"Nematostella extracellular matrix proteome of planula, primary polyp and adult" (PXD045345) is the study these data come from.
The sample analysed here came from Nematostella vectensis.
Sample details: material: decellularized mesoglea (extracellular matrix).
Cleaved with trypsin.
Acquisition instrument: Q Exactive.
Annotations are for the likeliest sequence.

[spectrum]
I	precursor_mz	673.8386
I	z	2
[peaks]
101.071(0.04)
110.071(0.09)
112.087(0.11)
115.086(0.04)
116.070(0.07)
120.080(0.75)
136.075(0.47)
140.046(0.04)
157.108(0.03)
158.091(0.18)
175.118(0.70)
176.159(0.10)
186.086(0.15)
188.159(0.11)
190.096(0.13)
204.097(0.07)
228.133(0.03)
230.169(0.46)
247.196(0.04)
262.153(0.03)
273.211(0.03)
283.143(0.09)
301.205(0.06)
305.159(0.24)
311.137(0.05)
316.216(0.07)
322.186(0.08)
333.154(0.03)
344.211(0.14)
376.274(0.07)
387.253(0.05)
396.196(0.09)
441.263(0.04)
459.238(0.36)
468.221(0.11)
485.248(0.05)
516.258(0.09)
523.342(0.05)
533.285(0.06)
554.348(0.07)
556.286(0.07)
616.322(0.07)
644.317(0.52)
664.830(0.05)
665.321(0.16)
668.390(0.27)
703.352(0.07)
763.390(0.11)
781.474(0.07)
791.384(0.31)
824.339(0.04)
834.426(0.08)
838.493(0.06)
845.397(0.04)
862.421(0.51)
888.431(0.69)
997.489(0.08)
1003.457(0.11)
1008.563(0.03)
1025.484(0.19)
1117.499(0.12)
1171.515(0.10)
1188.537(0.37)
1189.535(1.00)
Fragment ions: y1 +R (175.118), y2 +F (322.186), y3 +Y (485.248), y4 +A (556.286), y5 +F (703.352), y7 +GQ (888.431), y8 +D (1003.457), b1 +(+229.16)-N (344.211), b2 +D (459.238), b3 +G (516.258), b4 +Q (644.317), b5 +F (791.384), b6 +A (862.421), b7 +Y (1025.484), y1-18 (157.108), y1-17 (158.091), y2-17 (305.159), y3-17 (468.221), b6-17 (845.397), a1 (316.216), a4 (616.322), a5 (763.390), a6 (834.426), a7 (997.489), prec-18^2+ (664.830), prec-17^2+ (665.321), internal-GQ (186.086), internal-YF-28 (283.143), internal-YF (311.137), internal-GQF (333.154), Imm-Q (101.071), Imm-R-17 (112.087), Imm-F (120.080), Imm-Y (136.075), intact tag (230.169)
Candidates, best first:
1) (+229.16)-NDGQFAYFR, probability 0.99
PTMs: a TMT 6/10/11-plex tag on the N-terminus | Theoretical neutral mass: 1345.6618 Da | Matched intensity: 69% | Cleavages seen: 8 of 8 | Protein: ZP domain-containing protein (NEMVEDRAFT_v1g204835, A7S0C8) | Residues: 105-113 | Neutral mass: 1345.663 Da | Stretches of unproven order: none